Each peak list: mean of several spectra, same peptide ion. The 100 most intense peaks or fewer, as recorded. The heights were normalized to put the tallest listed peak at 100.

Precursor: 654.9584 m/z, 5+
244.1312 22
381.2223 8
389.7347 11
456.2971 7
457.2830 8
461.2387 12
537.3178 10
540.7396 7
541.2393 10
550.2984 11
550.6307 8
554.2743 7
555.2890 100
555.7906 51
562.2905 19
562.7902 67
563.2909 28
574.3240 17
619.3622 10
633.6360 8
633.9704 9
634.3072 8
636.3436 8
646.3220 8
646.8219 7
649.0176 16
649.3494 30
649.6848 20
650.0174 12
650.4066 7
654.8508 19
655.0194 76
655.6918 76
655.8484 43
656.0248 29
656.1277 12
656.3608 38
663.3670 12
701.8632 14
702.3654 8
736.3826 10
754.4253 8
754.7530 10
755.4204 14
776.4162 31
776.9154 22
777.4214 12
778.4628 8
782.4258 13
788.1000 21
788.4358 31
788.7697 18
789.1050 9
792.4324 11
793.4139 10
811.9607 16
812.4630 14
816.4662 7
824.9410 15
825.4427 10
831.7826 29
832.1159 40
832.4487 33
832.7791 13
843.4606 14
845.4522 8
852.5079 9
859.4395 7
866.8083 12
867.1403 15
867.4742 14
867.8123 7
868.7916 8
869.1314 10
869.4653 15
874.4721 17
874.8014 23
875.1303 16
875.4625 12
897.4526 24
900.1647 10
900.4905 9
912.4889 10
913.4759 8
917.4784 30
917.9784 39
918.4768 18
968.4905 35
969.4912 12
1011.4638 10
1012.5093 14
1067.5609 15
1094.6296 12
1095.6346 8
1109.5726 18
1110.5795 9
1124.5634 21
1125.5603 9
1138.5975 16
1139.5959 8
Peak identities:
  461.2387 y_4
  574.3240 y_5 +I
  663.3670 y_13²⁺
  776.4162 y_15²⁺ +PE
  824.9410 y_16²⁺ +P
  550.2984 y_16³⁺
  754.4253 y_21³⁺
  788.1000 y_22³⁺ +T
  831.7826 y_23³⁺ +M
  874.4721 y_24³⁺ +Q
  537.3178 b_5
  650.4066 b_6 +L
  778.4628 b_7 +Q
  389.7347 b_7²⁺
  755.4204 b_13²⁺
  811.9607 b_14²⁺ +L
  866.8083 b_24³⁺
  381.2223 b_7-NH3²⁺
  550.6307 y_16³⁺ 13C
  754.7530 y_21³⁺ 13C
  776.9154 y_15²⁺ 13C
  777.4214 y_15²⁺ 13C2
  788.4358 y_22³⁺ 13C
  788.7697 y_22³⁺ 13C2
  789.1050 y_22³⁺ 13C3
  812.4630 b_14²⁺ 13C
  825.4427 y_16²⁺ 13C
  832.1159 y_23³⁺ 13C
  832.4487 y_23³⁺ 13C2
  832.7791 y_23³⁺ 13C3
  867.1403 b_24³⁺ 13C
  867.4742 b_24³⁺ 13C2
  867.8123 b_24³⁺ 13C3
  874.8014 y_24³⁺ 13C
  875.1303 y_24³⁺ 13C2
  875.4625 y_24³⁺ 13C3
Best hit: KGHLTLQMTTLRELPPEERPAAGAVINEAK [probable, 90%]
Molecular formula: C142H240N42O44S
Intensity explained: 31%
Bonds covered: 12 of 29
Species: Escherichia coli

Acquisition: The analysed material came from Escherichia coli. How were the ions fragmented? By HCD.